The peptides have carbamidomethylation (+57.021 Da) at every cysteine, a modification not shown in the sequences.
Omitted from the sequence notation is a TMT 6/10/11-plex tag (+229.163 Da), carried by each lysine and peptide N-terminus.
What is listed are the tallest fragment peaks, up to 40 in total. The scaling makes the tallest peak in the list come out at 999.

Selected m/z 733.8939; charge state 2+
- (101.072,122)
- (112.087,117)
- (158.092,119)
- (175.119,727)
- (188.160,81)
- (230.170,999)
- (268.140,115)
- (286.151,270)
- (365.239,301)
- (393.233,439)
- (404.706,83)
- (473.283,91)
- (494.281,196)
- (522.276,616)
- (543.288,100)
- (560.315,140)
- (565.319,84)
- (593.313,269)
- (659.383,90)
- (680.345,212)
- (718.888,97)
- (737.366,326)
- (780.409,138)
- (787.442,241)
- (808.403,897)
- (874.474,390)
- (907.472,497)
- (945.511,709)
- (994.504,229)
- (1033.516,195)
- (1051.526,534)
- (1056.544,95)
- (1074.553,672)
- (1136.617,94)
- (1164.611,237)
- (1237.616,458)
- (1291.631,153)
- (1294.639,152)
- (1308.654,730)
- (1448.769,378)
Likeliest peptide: YEASGAVSGLQR
Probability: 99%
Modifications: only the fixed ones | Formula: C60[13C]4H104N17[15N]O21 | Theoretical neutral mass: 1465.7728 Da | Matched intensity: 82% | Bond coverage: 11 of 11 | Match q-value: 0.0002 | From protein: Threonine--tRNA ligase (thrS, P67584) | Residues the ladder does not order: none
Peak labels:
101.072  Q immonium
112.087  R-NH3 immonium
158.092  y1-NH3
175.119  y1
230.170  whole tag
286.151  y2-NH3
365.239  a1
393.233  b1
473.283  y4
494.281  a2
522.276  b2
543.288  y5-NH3
560.315  y5
565.319  a3
593.313  b3
659.383  y6
680.345  b4
737.366  b5
780.409  a6
787.442  y8
808.403  b6
874.474  y9
907.472  b7
945.511  y10
994.504  b8
1033.516  b9-H2O
1051.526  b9
1056.544  y11-H2O
1074.553  y11
1136.617  a10
1164.611  b10

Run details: Sampled organism(s): Staphylococcus aureus. Recorded for this sample: tmt mix: ticagrelor doses and temperatures (2D thermal proteome profiling). Protease used: trypsin. Recorded on Q Exactive.